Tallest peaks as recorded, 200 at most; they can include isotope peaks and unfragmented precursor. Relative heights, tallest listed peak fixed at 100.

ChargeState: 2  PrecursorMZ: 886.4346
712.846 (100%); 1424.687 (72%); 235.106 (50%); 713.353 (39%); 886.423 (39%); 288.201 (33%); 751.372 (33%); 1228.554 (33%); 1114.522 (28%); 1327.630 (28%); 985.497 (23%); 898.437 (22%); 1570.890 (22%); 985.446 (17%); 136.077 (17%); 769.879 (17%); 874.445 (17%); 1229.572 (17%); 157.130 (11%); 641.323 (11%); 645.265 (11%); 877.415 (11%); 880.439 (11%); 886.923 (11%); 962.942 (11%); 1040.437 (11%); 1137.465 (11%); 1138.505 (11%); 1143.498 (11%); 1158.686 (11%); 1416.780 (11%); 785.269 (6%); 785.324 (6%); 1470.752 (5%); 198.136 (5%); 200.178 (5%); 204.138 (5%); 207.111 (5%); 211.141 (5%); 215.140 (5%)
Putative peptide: AYLPVNESFGFSGDLR [firm]
Mods: none
Precursor error: -1.7 ppm
Backbone bonds with an ion: 8 of 15
Annotated peaks:
288.201,y2
751.372,y7
898.437,y8
1114.522,y10
1228.554,y11
1327.630,y12
1424.687,y13
712.846,y13^2+
235.106,b2
874.445,b8
880.439,y8-H2O
641.323,b6-NH3
207.111,a2
877.415,p-H2O^2+
136.077,imm(Y)
713.353,y13^2+ isotope

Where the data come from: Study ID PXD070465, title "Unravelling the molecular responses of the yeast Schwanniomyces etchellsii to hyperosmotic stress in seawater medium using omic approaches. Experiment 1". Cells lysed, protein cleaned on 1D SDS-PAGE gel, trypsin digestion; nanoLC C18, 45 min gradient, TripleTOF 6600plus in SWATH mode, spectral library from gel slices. Recorded for this sample: organism: Schwanniomyces etchellsii; strain: CECT 11406; material: yeast cells. Protease for the digest: trypsin. Measurements were performed with TripleTOF 6600+ as the instrument.